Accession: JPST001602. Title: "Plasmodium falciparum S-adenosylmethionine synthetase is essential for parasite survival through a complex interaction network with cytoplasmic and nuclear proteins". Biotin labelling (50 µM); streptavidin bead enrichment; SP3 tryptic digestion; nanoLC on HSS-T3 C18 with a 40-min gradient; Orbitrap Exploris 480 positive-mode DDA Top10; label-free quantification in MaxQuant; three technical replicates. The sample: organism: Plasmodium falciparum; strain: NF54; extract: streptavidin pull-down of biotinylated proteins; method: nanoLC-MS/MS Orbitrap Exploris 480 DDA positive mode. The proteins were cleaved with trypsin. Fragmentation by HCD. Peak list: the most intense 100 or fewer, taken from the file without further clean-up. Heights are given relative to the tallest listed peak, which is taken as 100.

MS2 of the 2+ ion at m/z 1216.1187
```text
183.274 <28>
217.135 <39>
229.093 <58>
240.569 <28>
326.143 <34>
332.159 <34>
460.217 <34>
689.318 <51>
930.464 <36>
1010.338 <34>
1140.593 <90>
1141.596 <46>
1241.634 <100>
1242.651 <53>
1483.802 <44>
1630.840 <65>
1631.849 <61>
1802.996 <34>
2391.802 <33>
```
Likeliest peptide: NNPFSQIFEITPIIQSYYEK
ID confidence: 90%
Formula: C114H167N25O34; Theoretical neutral mass: 2430.2107 Da; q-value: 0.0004; Neutral mass: 2430.223 Da
Peak identities:
229.093 → b2+
326.143 → b3+
332.159 → int. PFS
460.217 → int. PFSQ
689.318 → y5+
930.464 → y7+
1140.593 → y9+
1141.596 → y9+ isotope
1241.634 → y10+
1630.840 → y13+
1631.849 → y13+ isotope